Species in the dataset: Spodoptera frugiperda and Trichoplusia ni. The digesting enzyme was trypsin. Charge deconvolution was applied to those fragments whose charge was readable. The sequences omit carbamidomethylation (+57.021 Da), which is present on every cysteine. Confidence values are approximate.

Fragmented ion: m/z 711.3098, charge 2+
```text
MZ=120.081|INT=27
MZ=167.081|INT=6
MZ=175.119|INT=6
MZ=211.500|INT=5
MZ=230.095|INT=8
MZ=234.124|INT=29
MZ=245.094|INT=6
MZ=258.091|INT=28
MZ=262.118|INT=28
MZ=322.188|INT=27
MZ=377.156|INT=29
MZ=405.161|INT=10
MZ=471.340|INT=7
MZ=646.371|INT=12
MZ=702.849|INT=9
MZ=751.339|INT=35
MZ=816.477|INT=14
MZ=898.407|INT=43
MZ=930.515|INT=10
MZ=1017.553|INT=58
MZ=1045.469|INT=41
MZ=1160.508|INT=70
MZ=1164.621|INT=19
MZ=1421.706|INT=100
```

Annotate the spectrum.
- 175.119: y1
- 322.188: y2
- 751.339: y6
- 898.407: y7
- 1045.469: y8
- 1160.508: y9
- 262.118: b2
- 245.094: b2-NH3
- 234.124: a2
- 120.081: imm. F

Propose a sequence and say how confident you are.
NFDFFAQDDFR (prob. 99%)

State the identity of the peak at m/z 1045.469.
m/z 1045.469 is labelled y8, which refers to the last 8 residues (FFAQDDFR), charge 1+.